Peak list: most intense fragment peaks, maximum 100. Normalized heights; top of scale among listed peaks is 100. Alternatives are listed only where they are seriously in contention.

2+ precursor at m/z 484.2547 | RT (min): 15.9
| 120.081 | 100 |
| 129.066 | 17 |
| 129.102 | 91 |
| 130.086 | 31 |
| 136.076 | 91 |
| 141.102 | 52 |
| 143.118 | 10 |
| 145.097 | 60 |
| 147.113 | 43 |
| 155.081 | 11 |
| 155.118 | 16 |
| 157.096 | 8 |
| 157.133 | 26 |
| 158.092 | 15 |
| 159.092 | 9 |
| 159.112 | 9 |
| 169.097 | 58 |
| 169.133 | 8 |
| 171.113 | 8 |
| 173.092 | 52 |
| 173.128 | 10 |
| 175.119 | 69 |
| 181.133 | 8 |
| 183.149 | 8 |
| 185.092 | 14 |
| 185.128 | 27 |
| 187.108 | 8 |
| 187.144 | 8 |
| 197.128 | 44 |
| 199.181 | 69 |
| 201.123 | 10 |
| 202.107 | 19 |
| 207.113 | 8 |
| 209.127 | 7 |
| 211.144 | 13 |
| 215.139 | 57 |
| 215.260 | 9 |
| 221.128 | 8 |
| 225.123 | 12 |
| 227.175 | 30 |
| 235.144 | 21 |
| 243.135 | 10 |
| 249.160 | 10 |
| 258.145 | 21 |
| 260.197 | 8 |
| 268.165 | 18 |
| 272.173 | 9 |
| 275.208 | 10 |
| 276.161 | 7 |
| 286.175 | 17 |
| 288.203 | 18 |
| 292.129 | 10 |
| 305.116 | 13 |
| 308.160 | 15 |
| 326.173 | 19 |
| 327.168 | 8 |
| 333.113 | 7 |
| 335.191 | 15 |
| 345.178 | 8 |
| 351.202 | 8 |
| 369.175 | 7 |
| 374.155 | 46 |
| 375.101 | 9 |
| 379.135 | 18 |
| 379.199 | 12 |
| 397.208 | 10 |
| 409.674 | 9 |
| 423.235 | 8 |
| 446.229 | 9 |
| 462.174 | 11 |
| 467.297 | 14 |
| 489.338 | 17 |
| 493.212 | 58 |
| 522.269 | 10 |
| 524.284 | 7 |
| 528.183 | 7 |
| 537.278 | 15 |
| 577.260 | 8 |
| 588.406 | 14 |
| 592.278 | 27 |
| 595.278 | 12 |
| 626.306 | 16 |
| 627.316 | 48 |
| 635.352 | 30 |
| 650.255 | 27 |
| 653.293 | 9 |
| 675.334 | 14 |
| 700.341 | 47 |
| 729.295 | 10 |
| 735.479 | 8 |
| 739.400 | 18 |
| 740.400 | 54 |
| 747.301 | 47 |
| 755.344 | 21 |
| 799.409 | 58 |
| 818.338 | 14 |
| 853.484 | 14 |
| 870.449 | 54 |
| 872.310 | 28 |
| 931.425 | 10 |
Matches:
1) PAVYNFTR	very high
Elemental formula: C45H66N12O12; Share of listed intensity explained: 26%; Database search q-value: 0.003; From protein: Unconventional myosin-Ig (Myo1g, Q5SUA5); Protein positions: 231-238; Peptide ends: one end was not made by the enzyme; Residues the ladder does not order: F6-T7
Fragment assignments: {"Imm-F": 120.081, "Imm-Y": 136.076, "a2": 141.102, "y1-NH3": 158.092, "b2": 169.097, "y1": 175.119, "b3": 268.165, "y3": 423.235, "y4": 537.278, "y5": 700.341, "y6": 799.409, "y7": 870.449}

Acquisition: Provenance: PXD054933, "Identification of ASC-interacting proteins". The sample originates from Mus musculus. BMDMs primed with LPS (500 ng/mL, 4 h) then ATP (5 mM, 20 min); lysates immunoprecipitated with anti-ASC antibody; LC-MS/MS on Q Exactive HF. The sample: material: bone marrow-derived macrophages; genotype: wild type; treatment: LPS plus ATP; dose: LPS 500 ng/mL, ATP 5 mM; extract: anti-ASC immunoprecipitation. Digestion: trypsin. Run on Q Exactive HF, fragmented with HCD.